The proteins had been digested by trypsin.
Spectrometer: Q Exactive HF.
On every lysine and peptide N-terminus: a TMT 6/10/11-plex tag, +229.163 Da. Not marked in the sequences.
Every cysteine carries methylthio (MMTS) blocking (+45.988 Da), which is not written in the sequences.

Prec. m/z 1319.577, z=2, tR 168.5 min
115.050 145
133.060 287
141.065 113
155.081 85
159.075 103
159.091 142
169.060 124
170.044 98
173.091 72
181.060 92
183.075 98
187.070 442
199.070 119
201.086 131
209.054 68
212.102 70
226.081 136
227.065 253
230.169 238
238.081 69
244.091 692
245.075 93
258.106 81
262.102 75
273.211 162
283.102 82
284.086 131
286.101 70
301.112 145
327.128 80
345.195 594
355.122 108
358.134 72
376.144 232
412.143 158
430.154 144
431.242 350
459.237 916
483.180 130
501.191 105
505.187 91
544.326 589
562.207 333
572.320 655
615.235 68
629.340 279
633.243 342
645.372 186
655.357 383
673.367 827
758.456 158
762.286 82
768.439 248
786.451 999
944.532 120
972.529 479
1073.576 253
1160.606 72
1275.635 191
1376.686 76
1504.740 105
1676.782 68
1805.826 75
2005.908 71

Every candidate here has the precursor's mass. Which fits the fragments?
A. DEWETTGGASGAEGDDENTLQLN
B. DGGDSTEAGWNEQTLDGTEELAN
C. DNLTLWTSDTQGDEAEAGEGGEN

Select C (DNLTLWTSDTQGDEAEAGEGGEN). Tally of matched b and y ions: 2 for A, 3 for B and 21 for C.

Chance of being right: 99%
Fragment assignments: 115.050 [y1-H2O] | 133.060 [y1] | 159.075 [int(GE-CO)] | 159.091 [immonium W] | 169.060 [int(GE-H2O)] | 173.091 [int(EA-CO)] | 183.075 [int(EA-H2O)] | 187.070 [int(GE)] | 201.086 [int(EA)] | 230.169 [cleaved tag] | 244.091 [y2-H2O] | 245.075 [y2-NH3] | 258.106 [int(EAG)] | 262.102 [y2] | 301.112 [y3-H2O] | 345.195 [b1] | 358.134 [y4-H2O] | 376.144 [y4] | 430.154 [int(QGDE)] | 431.242 [a2] | 459.237 [b2] | 505.187 [y5] | 544.326 [a3] | 562.207 [y6] | 572.320 [b3] | 615.235 [y7-H2O] | 633.243 [y7] | 645.372 [a4] | 655.357 [b4-H2O] | 673.367 [b4] | 758.456 [a5] | 762.286 [y8] | 768.439 [b5-H2O] | 786.451 [b5] | 944.532 [a6] | 972.529 [b6] | 1073.576 [b7] | 1160.606 [b8] | 1275.635 [b9] | 1376.686 [b10] | 1504.740 [b11] | 1676.782 [b13] | 1805.826 [b14] | 2005.908 [b16]